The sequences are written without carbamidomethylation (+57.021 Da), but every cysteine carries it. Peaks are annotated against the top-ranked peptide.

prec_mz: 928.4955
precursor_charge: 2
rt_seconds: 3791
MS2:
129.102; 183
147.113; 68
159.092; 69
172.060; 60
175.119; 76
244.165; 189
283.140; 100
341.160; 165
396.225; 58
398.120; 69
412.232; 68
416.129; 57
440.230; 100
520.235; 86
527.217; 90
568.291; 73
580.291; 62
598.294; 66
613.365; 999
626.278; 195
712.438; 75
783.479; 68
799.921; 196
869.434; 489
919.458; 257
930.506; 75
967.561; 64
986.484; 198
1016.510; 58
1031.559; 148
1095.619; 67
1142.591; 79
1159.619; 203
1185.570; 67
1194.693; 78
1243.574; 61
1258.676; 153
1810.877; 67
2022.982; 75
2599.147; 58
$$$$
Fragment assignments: 147.113 y1 +K; 613.365 y6; 712.438 y7 +V; 783.479 y8 +A; 930.506 y9 +M[Oxidation]; 1031.559 y10 +T; 1159.619 y11 +Q; 1258.676 y12 +V; 799.921 y15²⁺ +PGW; 598.294 b6; 129.102 y1-H2O; 967.561 y10-CH4SO; 1095.619 y11-CH4SO; 1142.591 y11-NH3; 580.291 b6-H2O; 283.140 internal PGQ; 341.160 internal PGW; 396.225 internal PGQI; 440.230 internal PGWV; 568.291 internal PGWVQ; 159.092 W immonium
Candidates: {"GSLPGWVQTM[Oxidation]AVPGQIAK": 0.99}
Molecular formula: C83H134N22O24S
Calculated monoisotopic mass: 1854.9662 Da
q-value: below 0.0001
Protein: DUF3074 domain-containing protein (SMACR_04357, A0A8S9A535)
Protein positions: 375-392
Taxon: Sordaria macrospora
Precursor neutral mass: 1854.976 Da
Order taken from the database: G1-L3, P4-W6, P13-A17

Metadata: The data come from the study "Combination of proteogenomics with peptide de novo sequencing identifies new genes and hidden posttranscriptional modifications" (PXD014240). The biological material was derived from Sordaria macrospora. Sample details: strain: R19027 (wild type); genotype: wild type; genome: PRJNA391581; material: mycelium; time: 7 days; medium: BMM liquid medium; method: trypsin digestion, pH 8. Protein digestion was performed with trypsin.